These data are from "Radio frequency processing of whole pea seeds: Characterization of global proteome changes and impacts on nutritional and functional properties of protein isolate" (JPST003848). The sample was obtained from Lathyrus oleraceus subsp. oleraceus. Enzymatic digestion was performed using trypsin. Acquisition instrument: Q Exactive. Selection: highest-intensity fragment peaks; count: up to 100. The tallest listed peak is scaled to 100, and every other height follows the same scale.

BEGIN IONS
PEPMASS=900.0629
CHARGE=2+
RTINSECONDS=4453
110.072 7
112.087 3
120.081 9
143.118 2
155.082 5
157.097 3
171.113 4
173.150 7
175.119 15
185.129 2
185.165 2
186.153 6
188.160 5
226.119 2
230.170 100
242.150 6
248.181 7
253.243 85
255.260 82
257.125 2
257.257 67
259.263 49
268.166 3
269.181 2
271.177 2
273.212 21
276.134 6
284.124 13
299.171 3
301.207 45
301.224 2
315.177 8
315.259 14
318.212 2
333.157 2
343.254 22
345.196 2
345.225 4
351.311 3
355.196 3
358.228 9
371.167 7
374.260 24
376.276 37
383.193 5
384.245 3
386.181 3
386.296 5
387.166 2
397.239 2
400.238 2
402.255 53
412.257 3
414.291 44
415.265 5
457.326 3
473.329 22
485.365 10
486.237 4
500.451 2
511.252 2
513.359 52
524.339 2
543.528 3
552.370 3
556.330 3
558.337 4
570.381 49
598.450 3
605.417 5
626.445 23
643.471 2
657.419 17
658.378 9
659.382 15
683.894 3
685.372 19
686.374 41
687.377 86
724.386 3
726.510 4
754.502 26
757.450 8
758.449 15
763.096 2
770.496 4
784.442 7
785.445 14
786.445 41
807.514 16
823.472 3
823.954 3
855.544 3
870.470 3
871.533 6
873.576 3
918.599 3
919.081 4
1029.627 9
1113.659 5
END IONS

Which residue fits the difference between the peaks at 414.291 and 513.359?
The gap equals 99.068 and corresponds to valine (V), which has a residue mass of 99.068.

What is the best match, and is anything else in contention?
{"[TMT6plex]-IAVIQFQISPPK[TMT6plex]": "almost certain"}

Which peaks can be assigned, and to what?
376.28	y_1
473.33	y_2
570.38	y_3
657.42	y_4
770.50	y_5
343.25	b_1
414.29	b_2
513.36	b_3
626.45	b_4
754.50	b_5
1029.63	b_7
552.37	y_3-H2O
315.26	a_1
386.30	a_2
485.37	a_3
598.45	a_4
726.51	a_5
412.26	AVIQ internal
120.08	imm. F
230.17	whole tag